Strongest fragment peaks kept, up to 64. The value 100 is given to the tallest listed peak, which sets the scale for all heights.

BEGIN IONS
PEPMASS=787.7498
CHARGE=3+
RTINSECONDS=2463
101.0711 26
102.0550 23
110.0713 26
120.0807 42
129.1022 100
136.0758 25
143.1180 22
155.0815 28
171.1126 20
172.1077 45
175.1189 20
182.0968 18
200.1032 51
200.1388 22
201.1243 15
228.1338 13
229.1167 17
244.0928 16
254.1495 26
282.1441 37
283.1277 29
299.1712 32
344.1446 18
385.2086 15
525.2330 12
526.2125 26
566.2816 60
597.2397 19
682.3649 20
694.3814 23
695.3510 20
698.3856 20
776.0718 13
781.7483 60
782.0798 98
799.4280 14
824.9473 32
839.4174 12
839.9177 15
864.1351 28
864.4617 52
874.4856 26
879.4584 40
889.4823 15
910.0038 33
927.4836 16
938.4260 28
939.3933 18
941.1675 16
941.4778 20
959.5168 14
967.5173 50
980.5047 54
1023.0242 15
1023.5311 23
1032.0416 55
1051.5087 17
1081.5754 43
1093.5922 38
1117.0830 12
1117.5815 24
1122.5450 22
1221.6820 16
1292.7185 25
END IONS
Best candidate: QAVEDAVNEIAKITGQKPSVTY (firm)
PTMs: none
Formula: C103H169N27O36
Calculated mass: 2360.2224 Da
Mass error: +2.2 ppm
Share of listed intensity explained: 71%
Bond coverage: 15 of 21
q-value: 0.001
Protein's organism: Akkermansia muciniphila
Observed mass: 2360.228 Da
Specificity: one end was not made by the enzyme
Residues the ladder does not order: N8-I10, G15-Q16, P18-V20, T21-Y22
Peak labels:
- 101.07: a1
- 102.06: imm E
- 136.08: imm Y
- 143.12: int. AV-CO
- 171.11: int. AV
- 172.11: a2
- 200.10: b2
- 200.14: int. AK
- 201.12: int. VT
- 229.12: int. VE
- 244.09: int. NE
- 282.14: b3-NH3
- 283.13: y2
- 299.17: b3
- 344.14: int. VED
- 385.21: int. PSVT
- 525.23: b5-H2O
- 526.21: b5-NH3
- 566.28: y5
- 682.36: b13-H2O^2
- 694.38: y6
- 781.75: precursor-H2O^3
- 782.08: precursor-NH3^3
- 824.95: y15^2
- 874.49: y16^2
- 879.46: y8
- 889.48: b17-H2O^2
- 910.00: y17^2
- 938.43: b9-H2O
- 939.39: b9-NH3
- 967.52: y18^2
- 980.50: y9
- 1023.02: y19-H2O^2
- 1023.53: y19-NH3^2
- 1032.04: y19^2
- 1051.51: b10-H2O
- 1081.58: y20^2
- 1093.59: y10
- 1117.08: y21^2
- 1117.58: y21^2+i
- 1122.55: b11-H2O
- 1221.68: y11
- 1292.72: y12

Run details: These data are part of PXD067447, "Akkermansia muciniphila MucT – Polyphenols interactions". Sample: Akkermansia muciniphila ATCC BAA-835. Proteins were proteolysed with trypsin. The mass spectrometer used was Orbitrap Exploris 480, with HCD as the fragmentation method.